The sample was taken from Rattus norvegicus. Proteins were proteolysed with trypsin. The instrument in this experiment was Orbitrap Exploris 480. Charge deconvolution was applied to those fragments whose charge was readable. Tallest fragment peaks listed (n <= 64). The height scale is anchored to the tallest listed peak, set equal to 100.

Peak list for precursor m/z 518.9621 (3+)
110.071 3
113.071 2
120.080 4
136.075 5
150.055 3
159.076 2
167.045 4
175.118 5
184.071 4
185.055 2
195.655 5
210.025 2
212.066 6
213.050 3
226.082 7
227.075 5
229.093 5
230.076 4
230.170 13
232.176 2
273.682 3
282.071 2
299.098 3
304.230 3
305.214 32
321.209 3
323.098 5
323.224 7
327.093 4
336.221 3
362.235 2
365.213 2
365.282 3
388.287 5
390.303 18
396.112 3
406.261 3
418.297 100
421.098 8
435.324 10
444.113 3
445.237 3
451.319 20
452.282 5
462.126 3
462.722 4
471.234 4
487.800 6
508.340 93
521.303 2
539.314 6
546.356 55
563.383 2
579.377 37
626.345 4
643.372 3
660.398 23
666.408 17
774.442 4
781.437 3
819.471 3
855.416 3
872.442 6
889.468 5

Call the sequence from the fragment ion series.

In neutral form, the 3+ precursor at m/z 518.9621 has a mass of 1553.864 Da.

y ladder (C-terminus first), start = water + proton (19.018):
y1 451.319: +432.301 = K(+304.21)
y2 508.340: +57.021 = G
y3 579.377: +71.037 = A
y4 666.408: +87.031 = S
y5 781.437: +115.029 = D
From the end of the y ladder to the whole peptide (MH+): 773.43 = an unresolved gap

The b series goes from the N-terminus, and its starting value is a proton (1.007):
b1 418.297: +417.290 = L/I with the terminal +304.21
b2 546.356: +128.059 = Q
b3 660.398: +114.042 = N
b4 774.442: +114.044 = N
b5 889.468: +115.026 = D

This spectrum was matched to [TMTpro]-LQNNDSAGK[TMTpro], which has a computed mass of 1553.866 Da. These steps cannot tell L from I.

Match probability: 99%
Ions assigned:
159.076: internal SA
229.093: internal NN
230.076: internal ND
305.214: cleaved tag
390.303: a1
418.297: b1
451.319: y1
508.340: y2
546.356: b2
579.377: y3
643.372: b3-NH3
660.398: b3
666.408: y4
774.442: b4
781.437: y5
872.442: b5-NH3
889.468: b5